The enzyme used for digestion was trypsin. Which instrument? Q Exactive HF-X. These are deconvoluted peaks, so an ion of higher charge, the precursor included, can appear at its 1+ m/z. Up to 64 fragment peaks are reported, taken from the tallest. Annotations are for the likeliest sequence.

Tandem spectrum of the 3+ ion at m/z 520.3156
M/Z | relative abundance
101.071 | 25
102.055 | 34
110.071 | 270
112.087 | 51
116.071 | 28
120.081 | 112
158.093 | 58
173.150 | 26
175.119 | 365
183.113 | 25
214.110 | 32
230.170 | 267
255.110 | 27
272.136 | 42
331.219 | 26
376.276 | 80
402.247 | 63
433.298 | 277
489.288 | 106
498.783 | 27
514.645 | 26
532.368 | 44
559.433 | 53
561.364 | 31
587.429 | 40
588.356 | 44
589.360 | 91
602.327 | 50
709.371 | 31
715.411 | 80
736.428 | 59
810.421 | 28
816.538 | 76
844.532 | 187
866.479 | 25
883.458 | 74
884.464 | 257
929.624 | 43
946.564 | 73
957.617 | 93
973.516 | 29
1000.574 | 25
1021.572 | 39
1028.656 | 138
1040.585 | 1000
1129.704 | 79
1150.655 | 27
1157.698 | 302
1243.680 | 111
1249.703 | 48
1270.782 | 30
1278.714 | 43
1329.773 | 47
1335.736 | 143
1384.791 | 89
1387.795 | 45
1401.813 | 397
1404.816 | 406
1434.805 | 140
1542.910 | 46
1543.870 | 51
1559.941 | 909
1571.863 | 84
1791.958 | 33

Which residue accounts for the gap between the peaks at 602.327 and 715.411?
Measured gap 113.084 versus residue mass 113.084: a match to leucine or isoleucine (L/I).

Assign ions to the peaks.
{"175.119": "y1", "402.247": "y3", "602.327": "y5", "715.411": "y6", "587.429": "b1", "844.532": "b3", "957.617": "b4", "1028.656": "b5", "1157.698": "b6", "1270.782": "b7", "158.093": "y1-NH3", "272.136": "y2-NH3", "559.433": "a1", "816.538": "a3", "929.624": "a4", "1129.704": "a6", "514.645": "precursor-NH3+++", "101.071": "imm Q", "102.055": "imm E", "112.087": "imm R-NH3", "230.170": "whole tag"}

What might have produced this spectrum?
[+229.1629]-K[+229.1629]QEIAEINR [99%]

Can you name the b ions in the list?
b1, b3, b4, b5, b6 and b7.

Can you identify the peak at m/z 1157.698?
Assignment for m/z 1157.698: b6, i.e. the first 6 residues (KQEIAE), charge 1+.

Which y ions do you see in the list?
y1, y3, y5 and y6.

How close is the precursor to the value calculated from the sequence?
Calculation gives m/z 520.3154, hence an error of +0.3 ppm.